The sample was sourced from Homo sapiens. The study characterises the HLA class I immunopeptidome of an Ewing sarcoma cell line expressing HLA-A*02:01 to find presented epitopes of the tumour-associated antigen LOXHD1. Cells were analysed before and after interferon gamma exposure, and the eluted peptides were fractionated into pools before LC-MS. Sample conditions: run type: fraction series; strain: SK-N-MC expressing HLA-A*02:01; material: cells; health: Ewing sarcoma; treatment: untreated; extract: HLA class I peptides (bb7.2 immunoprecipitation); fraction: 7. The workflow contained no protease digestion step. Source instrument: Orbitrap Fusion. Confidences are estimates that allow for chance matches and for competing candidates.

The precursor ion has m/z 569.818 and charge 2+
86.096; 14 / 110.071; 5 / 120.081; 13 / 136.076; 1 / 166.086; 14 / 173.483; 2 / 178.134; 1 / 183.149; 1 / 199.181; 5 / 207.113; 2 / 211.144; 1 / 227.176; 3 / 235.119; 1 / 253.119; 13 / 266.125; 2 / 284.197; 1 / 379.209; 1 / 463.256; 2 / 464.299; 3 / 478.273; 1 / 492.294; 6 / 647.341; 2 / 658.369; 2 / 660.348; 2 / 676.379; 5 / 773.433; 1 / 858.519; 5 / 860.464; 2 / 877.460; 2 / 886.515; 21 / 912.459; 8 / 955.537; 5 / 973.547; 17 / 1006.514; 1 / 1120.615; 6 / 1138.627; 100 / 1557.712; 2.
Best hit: LLGAHPSPLSF
Chance of being right: 99%
PTMs: none
Chemical formula: C54H83N13O14
Theoretical neutral mass: 1137.6182 Da
Explained intensity: 93%
Protein: Transmembrane protein 87A (TMEM87A, Q8NBN3)
Protein positions: 16-26
Observed mass: 1137.621 Da
Order not shown by the fragments: A4-H5, P6-S7
Interpreted peaks: 166.086 -> y1+; 253.119 -> y2+; 463.256 -> y4+; 647.341 -> y6+; 912.459 -> y9+; 227.176 -> b2+; 284.197 -> b3+; 492.294 -> b5+; 676.379 -> b7+; 773.433 -> b8+; 886.515 -> b9+; 973.547 -> b10+; 658.369 -> b7-H2O+; 955.537 -> b10-H2O+; 478.273 -> b10-H2O++; 199.181 -> a2+; 464.299 -> a5+; 858.519 -> a9+; 1138.627 -> p+; 183.149 -> int(PL-CO); 211.144 -> int(PL); 235.119 -> int(HP); 266.125 -> int(GAH); 379.209 -> int(LGAH); 86.096 -> imm. L/I; 110.071 -> imm. H; 120.081 -> imm. F